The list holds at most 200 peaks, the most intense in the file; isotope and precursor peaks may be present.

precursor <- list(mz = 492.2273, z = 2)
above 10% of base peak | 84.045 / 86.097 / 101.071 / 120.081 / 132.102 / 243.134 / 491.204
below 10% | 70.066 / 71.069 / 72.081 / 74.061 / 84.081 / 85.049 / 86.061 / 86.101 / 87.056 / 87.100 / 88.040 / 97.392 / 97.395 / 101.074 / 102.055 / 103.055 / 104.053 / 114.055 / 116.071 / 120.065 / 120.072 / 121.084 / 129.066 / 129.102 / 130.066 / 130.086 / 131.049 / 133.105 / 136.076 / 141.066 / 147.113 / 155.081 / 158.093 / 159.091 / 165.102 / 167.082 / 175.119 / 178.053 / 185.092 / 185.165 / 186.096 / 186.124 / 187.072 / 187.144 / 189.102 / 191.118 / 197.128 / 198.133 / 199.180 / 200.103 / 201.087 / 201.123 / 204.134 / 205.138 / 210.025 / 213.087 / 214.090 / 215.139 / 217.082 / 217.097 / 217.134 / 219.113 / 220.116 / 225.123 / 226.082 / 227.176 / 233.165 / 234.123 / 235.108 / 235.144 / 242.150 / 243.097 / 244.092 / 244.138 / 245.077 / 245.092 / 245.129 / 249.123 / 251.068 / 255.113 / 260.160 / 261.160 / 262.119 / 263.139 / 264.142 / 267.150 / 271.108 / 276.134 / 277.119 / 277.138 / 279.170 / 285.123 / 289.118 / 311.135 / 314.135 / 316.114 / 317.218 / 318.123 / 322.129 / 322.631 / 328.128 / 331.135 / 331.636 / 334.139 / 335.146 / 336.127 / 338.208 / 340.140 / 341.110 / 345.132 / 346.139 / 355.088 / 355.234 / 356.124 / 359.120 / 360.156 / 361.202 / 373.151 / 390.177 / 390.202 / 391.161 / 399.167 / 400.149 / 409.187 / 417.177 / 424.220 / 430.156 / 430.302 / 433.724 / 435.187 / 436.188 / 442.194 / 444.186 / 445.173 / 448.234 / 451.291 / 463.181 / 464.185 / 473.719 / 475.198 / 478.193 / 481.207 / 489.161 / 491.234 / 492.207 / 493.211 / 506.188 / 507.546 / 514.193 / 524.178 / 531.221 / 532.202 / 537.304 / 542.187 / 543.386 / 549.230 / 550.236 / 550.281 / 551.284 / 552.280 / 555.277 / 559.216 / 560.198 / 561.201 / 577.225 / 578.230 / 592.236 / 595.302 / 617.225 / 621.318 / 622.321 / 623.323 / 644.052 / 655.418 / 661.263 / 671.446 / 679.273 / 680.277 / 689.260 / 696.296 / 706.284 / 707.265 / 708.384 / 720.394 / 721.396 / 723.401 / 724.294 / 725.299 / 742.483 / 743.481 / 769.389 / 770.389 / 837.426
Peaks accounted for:
mz,ion
132.102,y1 +L
260.160,y2 +Q
219.113,b2 +FA
334.139,b3 +D
463.181,b4 +E
577.225,b5 +N
724.294,b6 +F
242.150,y2-H2O
243.134,y2-NH3
390.202,y3-NH3
445.173,b4-H2O
559.216,b5-H2O
560.198,b5-NH3
706.284,b6-H2O
707.265,b6-NH3
191.118,a2
435.187,a4
549.230,a5
696.296,a6
187.072,internal AD
217.082,internal DE-CO
226.082,internal EN-H2O
234.123,internal NF-CO
244.092,internal EN
245.077,internal DE
262.119,internal NF
276.134,internal FQ
316.114,internal ADE
341.110,internal DEN-H2O
359.120,internal DEN
373.151,internal ENF-H2O
390.177,internal NFQ
391.161,internal ENF
430.156,internal ADEN
506.188,internal DENF
84.045,immonium E-H2O
86.097,immonium L/I
87.056,immonium N
88.040,immonium D
101.071,immonium Q
102.055,immonium E
120.081,immonium F
85.049,immonium E-H2O iso1
87.100,immonium L/I iso1
121.084,immonium F iso1
133.105,y1 iso1
220.116,b2 iso1
244.138,y2-NH3 iso1
277.138,internal FQ iso1
335.146,b3 iso1
464.185,b4 iso1
550.236,a5 iso1
561.201,b5-NH3 iso1
578.230,b5 iso1
725.299,b6 iso1
Possible identities:
  FADENFQL, probability 0.99
Mods: none | Formula: C45H62N10O15 | Mass error: +0.4 ppm | Share of listed intensity explained: 61% | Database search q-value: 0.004 | Measured neutral mass: 982.440 Da | Peptide ends: one end was not made by the enzyme | Order not shown by the fragments: F1-A2

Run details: The sample derives from Porites lobata. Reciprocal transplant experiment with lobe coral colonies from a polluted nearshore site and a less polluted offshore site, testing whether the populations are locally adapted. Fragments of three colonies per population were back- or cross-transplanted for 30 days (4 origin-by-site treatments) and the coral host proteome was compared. The protein sample was treated with trypsin for digestion. Note that the data were acquired on Q Exactive with HCD fragmentation.